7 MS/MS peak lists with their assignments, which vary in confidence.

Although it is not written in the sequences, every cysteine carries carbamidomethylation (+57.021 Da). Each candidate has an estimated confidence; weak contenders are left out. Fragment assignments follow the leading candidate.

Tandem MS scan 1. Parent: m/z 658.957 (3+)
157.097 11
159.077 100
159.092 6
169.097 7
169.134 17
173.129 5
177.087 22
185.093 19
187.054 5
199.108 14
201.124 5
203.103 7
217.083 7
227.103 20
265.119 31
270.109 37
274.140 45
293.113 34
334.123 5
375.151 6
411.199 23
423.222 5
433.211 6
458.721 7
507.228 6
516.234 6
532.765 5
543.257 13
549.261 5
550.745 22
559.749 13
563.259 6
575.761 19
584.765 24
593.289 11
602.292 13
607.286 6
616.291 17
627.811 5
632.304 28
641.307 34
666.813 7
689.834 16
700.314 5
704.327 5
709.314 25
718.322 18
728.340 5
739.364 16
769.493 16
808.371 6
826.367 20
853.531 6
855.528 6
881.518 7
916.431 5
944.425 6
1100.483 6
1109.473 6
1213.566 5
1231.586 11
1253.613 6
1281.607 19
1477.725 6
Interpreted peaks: no ion series assigned
Call: no confident match

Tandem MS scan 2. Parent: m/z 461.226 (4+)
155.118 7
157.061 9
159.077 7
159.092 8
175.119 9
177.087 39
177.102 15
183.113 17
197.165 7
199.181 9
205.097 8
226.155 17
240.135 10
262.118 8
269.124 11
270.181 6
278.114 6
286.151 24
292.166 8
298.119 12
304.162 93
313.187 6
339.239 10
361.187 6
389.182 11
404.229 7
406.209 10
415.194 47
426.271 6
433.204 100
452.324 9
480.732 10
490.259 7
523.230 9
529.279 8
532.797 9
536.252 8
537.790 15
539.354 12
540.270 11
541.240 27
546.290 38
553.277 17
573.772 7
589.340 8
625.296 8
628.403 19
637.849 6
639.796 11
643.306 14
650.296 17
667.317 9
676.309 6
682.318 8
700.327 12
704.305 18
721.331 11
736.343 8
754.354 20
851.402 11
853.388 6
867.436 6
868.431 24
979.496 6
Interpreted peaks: no ion series assigned
Call: not identified

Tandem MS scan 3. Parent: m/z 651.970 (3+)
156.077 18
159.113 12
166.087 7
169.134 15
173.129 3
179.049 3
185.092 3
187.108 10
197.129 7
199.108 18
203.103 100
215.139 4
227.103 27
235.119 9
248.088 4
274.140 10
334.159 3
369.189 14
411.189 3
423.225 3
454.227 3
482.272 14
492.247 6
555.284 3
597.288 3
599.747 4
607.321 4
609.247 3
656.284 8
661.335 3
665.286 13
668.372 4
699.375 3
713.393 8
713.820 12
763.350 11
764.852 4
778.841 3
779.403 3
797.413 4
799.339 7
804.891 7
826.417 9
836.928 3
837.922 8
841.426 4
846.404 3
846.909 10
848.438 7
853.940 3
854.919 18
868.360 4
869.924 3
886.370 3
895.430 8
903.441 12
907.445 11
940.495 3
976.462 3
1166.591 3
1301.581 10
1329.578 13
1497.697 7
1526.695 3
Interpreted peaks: no ion series assigned
Call: unidentified

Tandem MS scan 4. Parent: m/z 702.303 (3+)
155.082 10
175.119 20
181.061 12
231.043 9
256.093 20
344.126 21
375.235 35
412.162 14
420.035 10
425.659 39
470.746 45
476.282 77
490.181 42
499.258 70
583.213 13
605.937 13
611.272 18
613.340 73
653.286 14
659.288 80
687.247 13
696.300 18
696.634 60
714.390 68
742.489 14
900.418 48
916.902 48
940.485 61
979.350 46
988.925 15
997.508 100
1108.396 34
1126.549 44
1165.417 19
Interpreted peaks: no ion series assigned
Call: not identified

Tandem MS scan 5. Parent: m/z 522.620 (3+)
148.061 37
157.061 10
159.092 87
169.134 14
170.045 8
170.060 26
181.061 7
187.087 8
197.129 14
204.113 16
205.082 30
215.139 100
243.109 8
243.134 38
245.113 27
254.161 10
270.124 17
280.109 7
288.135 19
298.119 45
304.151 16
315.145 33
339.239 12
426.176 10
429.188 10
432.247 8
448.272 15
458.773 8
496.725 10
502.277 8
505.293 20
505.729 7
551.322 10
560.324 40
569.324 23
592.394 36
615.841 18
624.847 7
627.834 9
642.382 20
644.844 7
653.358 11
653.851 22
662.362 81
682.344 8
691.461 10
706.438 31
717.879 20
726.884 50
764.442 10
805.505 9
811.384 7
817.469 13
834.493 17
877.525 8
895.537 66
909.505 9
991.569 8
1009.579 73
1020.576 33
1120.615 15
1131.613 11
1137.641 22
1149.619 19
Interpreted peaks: no ion series assigned
Call: unknown

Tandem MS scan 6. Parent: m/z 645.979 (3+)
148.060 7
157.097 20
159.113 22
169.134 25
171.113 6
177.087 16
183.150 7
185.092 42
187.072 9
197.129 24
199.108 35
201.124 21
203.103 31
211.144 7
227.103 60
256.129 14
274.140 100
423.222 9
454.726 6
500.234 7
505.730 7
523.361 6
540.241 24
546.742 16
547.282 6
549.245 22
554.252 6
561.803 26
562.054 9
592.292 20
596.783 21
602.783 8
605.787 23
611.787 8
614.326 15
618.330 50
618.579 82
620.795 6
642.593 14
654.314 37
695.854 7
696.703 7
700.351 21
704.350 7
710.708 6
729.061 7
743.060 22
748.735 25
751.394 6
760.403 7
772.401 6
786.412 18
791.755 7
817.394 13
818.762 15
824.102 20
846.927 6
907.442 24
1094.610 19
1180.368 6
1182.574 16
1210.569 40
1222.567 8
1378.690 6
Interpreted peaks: no ion series assigned
Call: no reliable match

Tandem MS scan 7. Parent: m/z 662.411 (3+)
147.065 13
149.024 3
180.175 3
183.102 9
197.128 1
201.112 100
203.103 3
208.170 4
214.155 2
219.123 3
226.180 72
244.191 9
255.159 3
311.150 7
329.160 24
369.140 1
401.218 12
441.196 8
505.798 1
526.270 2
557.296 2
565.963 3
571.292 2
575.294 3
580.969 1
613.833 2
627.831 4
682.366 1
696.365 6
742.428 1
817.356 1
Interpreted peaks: no ion series assigned
Call: unidentified

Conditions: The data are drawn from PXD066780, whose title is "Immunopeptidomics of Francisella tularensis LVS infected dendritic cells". There was no protease digestion in this experiment. Data were collected on Q Exactive.